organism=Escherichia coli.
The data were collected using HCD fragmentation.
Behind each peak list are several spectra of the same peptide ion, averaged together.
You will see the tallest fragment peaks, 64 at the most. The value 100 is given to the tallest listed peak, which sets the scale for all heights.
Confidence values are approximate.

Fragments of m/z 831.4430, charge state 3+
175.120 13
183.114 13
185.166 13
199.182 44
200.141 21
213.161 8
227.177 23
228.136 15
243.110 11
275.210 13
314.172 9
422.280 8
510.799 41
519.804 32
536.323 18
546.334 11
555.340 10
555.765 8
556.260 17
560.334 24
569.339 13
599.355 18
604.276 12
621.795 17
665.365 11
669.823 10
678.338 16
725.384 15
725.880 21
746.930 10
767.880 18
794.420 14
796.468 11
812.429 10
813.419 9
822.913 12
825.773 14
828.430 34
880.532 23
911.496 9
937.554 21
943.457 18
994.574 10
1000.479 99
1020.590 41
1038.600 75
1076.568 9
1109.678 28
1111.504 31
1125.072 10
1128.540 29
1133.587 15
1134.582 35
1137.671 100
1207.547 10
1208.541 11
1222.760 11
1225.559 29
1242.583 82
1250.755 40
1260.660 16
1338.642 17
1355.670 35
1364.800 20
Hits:
- LLDTRPAIGTVLNQGDYENFKK (99%)
Elemental formula: C111H178N30O35
Intensity explained: 81%
Cleavages seen: 15 of 21
Interpreted peaks: 185.166 [internal-VL-CO] | 199.182 [a(2)] | 200.141 [internal-LN-CO] | 213.161 [internal-VL] | 227.177 [b(2)] | 228.136 [internal-LN] | 243.110 [internal-NQ] | 275.210 [y(2)] | 422.280 [y(3)] | 510.799 [b(10)-H2O++] | 519.804 [b(10)++] | 536.323 [y(4)] | 555.765 [y(9)-H2O++] | 556.260 [y(9)-NH3++] | 560.334 [b(11)-H2O++] | 569.339 [b(11)++] | 599.355 [b(5)] | 621.795 [y(10)++] | 665.365 [y(5)] | 669.823 [y(11)-NH3++] | 678.338 [y(11)++] | 746.930 [b(14)++] | 825.773 [p-NH3+++] | 828.430 [y(6)] | 880.532 [b(8)] | 937.554 [b(9)] | 943.457 [y(7)] | 1000.479 [y(8)] | 1020.590 [b(10)-H2O] | 1038.600 [b(10)] | 1109.678 [a(11)] | 1111.504 [y(9)-NH3] | 1125.072 [y(20)-NH3++] | 1128.540 [y(9)] | 1133.587 [y(20)++] | 1137.671 [b(11)] | 1222.760 [a(12)] | 1225.559 [y(10)-NH3] | 1242.583 [y(10)] | 1250.755 [b(12)] | 1338.642 [y(11)-NH3] | 1355.670 [y(11)] | 1364.800 [b(13)]